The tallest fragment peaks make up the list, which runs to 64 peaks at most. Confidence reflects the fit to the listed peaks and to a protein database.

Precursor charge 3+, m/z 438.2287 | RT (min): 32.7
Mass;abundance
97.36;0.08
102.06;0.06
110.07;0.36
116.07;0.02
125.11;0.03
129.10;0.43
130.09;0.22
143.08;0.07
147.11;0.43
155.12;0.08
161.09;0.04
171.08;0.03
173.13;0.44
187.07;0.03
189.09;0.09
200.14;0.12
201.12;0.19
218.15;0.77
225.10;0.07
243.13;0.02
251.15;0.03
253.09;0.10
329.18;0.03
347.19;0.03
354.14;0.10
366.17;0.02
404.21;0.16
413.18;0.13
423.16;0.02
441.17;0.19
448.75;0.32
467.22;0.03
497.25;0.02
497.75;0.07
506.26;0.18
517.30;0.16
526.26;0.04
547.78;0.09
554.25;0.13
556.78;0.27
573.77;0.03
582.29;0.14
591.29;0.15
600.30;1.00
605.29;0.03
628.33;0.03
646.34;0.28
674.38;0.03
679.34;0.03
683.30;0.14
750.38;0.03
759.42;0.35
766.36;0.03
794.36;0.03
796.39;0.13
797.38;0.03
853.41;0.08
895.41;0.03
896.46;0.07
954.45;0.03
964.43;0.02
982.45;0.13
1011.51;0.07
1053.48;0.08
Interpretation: LSTDHLELGEAK (secure)
Modified residues: none
Theoretical neutral mass: 1311.6670 Da
Precursor error: -2.1 ppm
Intensity explained: 83%
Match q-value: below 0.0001
Species: Paracoccus denitrificans
Observed mass: 1311.664 Da
Residues the ladder does not order: none
What each peak is: 102.06 [immonium E], 110.07 [immonium H], 129.10 [y1-H2O], 130.09 [y1-NH3], 147.11 [y1], 161.09 [internal-ST-CO], 171.08 [internal-ST-H2O], 173.13 [a2], 187.07 [internal-GE], 189.09 [internal-ST], 200.14 [y2-H2O], 201.12 [b2], 218.15 [y2], 225.10 [internal-DH-CO], 243.13 [internal-LE], 251.15 [internal-HL], 253.09 [internal-DH], 329.18 [y3-H2O], 347.19 [y3], 354.14 [internal-TDH], 366.17 [internal-DHL], 404.21 [y4], 441.17 [internal-STDH], 448.75 [y8 2+], 467.22 [internal-TDHL], 497.25 [y9-H2O 2+], 506.26 [y9 2+], 517.30 [y5], 526.26 [a5], 547.78 [y10-H2O 2+], 554.25 [b5], 556.78 [y10 2+], 591.29 [y11-H2O 2+], 600.30 [y11 2+], 628.33 [y6-H2O], 646.34 [y6], 759.42 [y7], 796.39 [b7], 1011.51 [y9]

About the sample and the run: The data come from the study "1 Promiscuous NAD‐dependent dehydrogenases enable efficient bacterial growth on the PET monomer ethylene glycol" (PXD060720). Sampled organism(s): Paracoccus denitrificans SD1. Sample details: material: cells. Protease used: trypsin. Peptides were fragmented with HCD and the spectra were recorded on Orbitrap Exploris 480.